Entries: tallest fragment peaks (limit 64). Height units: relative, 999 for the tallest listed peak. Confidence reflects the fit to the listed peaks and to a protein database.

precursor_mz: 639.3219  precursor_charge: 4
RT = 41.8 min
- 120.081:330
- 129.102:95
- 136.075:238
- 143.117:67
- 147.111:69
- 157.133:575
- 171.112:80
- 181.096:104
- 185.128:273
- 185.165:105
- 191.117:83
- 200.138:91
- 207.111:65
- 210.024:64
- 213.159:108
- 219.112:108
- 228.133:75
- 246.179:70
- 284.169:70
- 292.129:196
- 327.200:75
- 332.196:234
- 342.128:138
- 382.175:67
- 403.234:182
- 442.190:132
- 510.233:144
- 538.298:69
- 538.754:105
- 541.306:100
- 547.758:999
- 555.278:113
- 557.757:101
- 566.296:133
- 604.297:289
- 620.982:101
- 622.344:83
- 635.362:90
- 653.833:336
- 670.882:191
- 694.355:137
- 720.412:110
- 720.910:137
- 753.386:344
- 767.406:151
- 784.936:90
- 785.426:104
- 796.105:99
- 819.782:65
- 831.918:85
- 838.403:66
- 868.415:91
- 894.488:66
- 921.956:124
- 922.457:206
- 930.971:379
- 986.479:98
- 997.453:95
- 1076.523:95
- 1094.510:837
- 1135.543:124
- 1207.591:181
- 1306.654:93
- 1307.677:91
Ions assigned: 547.758 [y9 2+]; 1094.510 [y9]; 157.133 [a2]; 930.971 [y16 2+]; 753.386 [y6]; 653.833 [y11 2+]; 120.081 [imm. F]; 604.297 [y10 2+]; 185.128 [b2]; 136.075 [imm. Y]; 332.196 [b3]; 922.457 [y16-NH3 2+]; 292.129 [YQ internal]; 403.234 [b4]; 1207.591 [y10]; 767.406 [y13 2+]; 510.233 [FAYQ internal]; 342.128 [PED internal]; 694.355 [b6]; 566.296 [b5]; 442.190 [PTEN internal]; 921.956 [y16-H2O 2+]; 1135.543 [b10]; 555.278 [PTENI internal]; 219.112 [FA internal]; 213.159 [IV internal]; 185.165 [IV-CO internal]; 538.754 [y9-H2O 2+]; 620.982 [y16 3+]; 541.306 [y4]; 986.479 [y17-NH3 2+]; 129.102 [y1-H2O]; 997.453 [y8]; 1076.523 [y18 2+]; 1306.654 [y11]; 868.415 [y7]; 200.138 [NI-CO internal]; 831.918 [y14 2+]; 191.117 [FA-CO internal]; 228.133 [NI internal]; 327.200 [NIV internal]; 284.169 [y2]; 538.298 [a5]; 147.111 [y1]; 382.175 [FAY internal]; 207.111 [y3 2+]
Proposed peptide: ALFAYQPTENIVLPEDPDKEHK
ID confidence: almost certain
Alternatives: nothing close
Elemental formula: C116H176N28O37 | Monoisotopic mass: 2553.2751 Da | Precursor error: -6.5 ppm | Backbone bonds with an ion: 18 of 21 | Order not shown by the fragments: A1-L2, P7-T8, P17-D18

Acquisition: Proteins were digested with trypsin. The spectra come from LTQ Orbitrap Elite, and fragmentation was by HCD.